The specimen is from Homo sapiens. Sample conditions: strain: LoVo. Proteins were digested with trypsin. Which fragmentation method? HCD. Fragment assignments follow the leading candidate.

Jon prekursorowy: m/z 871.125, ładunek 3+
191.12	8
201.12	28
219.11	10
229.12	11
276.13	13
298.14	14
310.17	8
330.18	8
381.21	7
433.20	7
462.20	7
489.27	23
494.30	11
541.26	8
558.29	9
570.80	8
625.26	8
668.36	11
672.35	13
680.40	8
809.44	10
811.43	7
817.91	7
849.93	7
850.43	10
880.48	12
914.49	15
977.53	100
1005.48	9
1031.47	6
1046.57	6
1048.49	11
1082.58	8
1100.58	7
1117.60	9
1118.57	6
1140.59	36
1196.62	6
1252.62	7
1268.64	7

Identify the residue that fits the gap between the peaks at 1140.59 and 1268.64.
The spacing of 128.05 matches glutamine (Q), whose residue mass is 128.06.

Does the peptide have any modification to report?
Yes. Reportable: carbamylation on the N-terminus.

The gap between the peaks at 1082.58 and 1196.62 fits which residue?
The residue mass of asparagine (N) is 114.04, which matches the gap of 114.04.

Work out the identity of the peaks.
310.17: y2; 381.21: y3; 494.30: y4; 680.40: y6; 809.44: y7; 880.48: y8; 977.53: y9; 489.27: y9^2+; 1140.59: y10; 570.80: y10^2+; 1268.64: y11; 558.29: b5; 914.49: b8; 1082.58: b10; 1196.62: b11; 672.35: b12^2+; 817.91: b14^2+; 541.26: b5-NH3; 276.13: FQ internal; 298.14: PAE internal

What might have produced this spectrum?
  [Carbamyl]-DITGKLKDPANFQYPAESVLAYK	highly likely, 90%